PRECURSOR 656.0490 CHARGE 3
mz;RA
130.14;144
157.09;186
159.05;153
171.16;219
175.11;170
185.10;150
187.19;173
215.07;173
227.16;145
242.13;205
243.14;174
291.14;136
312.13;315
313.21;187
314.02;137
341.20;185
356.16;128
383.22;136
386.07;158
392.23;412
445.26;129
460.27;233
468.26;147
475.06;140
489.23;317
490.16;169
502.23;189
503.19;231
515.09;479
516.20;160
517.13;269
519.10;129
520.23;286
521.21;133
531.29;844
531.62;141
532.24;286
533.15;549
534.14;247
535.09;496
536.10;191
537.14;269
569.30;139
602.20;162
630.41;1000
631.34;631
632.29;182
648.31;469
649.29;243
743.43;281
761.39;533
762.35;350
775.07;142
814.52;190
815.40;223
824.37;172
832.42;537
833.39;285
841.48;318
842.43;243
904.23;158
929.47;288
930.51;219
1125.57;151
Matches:
1. TLLQLSNAPVDALVAATIR 0.99
Molecular formula: C87H152N24O27
Intensity explained: 29%
Bond coverage: 11 of 18
Protein: Helicase HerA barrel domain-containing protein (Tery_1163, Q116Q0)
Location: 163-181
Organism: Trichodesmium erythraeum
Residues whose order the peaks leave open: T1-L2, L3-L5, S6-A8, A16-I18
Peak identities: y6 (630.41); y5 (531.29); y10++ (515.09); b8 (841.48); y9 (929.47); y7 (743.43); y4 (460.27); y9 M+1 (930.51); y8 (814.52); y1-H2O (157.09); b2 (215.07); a2 (187.19); y1 (175.11); y11 (1125.57); b5 (569.30)

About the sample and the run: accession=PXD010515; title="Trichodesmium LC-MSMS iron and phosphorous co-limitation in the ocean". Sample species: Trichodesmium erythraeum IMS101. Sample details: strain: IMS101. The digestion used trypsin. Instrument for these spectra: Orbitrap Fusion. Fragment tolerance: 0.5 m/z.